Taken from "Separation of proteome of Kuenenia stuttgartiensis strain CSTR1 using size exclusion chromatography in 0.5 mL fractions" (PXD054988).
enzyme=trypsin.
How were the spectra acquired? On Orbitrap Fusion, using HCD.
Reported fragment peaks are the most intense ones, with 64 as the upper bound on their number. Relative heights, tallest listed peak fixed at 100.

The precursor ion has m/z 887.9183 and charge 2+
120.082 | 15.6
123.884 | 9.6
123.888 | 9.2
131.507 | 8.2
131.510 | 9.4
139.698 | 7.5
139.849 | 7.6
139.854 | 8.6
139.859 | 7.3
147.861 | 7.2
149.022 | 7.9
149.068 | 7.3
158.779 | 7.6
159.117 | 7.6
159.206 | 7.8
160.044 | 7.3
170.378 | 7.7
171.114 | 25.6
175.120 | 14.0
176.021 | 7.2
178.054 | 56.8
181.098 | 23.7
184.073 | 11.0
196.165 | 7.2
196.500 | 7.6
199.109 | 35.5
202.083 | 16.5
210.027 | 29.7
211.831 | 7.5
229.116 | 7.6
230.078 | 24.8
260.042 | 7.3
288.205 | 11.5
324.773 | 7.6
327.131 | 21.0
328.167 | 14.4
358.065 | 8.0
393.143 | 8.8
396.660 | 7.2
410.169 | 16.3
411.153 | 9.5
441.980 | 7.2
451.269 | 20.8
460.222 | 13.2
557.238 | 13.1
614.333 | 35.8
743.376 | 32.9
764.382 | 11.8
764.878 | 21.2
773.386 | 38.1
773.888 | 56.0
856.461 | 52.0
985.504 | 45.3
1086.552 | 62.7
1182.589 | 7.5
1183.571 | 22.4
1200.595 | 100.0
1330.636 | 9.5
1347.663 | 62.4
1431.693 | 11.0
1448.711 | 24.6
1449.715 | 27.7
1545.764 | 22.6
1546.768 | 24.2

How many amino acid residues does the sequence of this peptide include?
14 residues in total.

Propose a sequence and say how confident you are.
NDPTFNTELEYYLR
ID confidence: 99%

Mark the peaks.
{"1200.595": "y9", "1086.552": "y8", "1347.663": "y10", "773.888": "y12++ M+1", "856.461": "y6", "985.504": "y7", "773.386": "y12++", "614.333": "y4", "199.109": "internal-PT", "743.376": "y5", "1449.715": "y11 M+1", "171.114": "internal-PT-CO", "230.078": "b2", "1448.711": "y11", "1546.768": "y12 M+1", "181.098": "internal-PT-H2O", "1545.764": "y12", "1183.571": "y9-NH3", "764.878": "y12-NH3++", "327.131": "b3", "451.269": "y3", "202.083": "a2", "410.169": "b4-H2O", "120.082": "imm F", "175.120": "y1", "460.222": "internal-PTFN", "557.238": "b5-H2O", "764.382": "y12-H2O++", "288.205": "y2", "1431.693": "y11-NH3", "411.153": "b4-NH3", "1330.636": "y10-NH3", "1182.589": "y9-H2O"}